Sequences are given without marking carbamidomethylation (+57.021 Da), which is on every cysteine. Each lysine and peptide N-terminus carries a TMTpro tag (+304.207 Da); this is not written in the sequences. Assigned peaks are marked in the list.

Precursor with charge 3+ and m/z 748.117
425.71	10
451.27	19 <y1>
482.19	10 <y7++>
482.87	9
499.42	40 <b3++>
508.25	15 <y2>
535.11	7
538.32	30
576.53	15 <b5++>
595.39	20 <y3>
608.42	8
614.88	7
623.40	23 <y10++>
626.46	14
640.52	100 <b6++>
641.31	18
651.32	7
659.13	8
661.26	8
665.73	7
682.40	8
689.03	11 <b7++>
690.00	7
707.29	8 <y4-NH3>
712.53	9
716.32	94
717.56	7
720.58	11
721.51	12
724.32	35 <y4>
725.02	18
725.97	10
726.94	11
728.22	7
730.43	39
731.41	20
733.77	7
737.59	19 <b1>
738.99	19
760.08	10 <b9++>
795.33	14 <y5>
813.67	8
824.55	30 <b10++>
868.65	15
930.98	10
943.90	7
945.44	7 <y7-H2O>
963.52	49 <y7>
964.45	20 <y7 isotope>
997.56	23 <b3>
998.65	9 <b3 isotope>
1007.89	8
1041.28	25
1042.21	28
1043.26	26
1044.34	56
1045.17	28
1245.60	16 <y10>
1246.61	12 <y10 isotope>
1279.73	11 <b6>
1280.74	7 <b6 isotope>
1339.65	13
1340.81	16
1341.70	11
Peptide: KLFPGQPAAESGK
Confidence in the match: 99%
Matched intensity: 44%; From protein: Tyrosine-protein phosphatase non-receptor type 13 (PTPN13, Q12923); Location: 1535-1547; Taxon: Homo sapiens

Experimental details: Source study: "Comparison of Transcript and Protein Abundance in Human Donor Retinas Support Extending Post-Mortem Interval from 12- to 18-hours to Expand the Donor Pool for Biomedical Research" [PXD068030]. The sample was taken from Homo sapiens. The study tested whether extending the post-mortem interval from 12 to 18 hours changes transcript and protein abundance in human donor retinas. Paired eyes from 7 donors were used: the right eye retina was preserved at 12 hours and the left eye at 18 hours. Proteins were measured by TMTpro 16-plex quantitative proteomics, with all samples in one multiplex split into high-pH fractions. Enzyme used for proteolysis: trypsin. Peptides were fragmented with CID and the spectra were recorded on Orbitrap Eclipse. Low-resolution MS/MS; allow 0.5 m/z on fragment masses.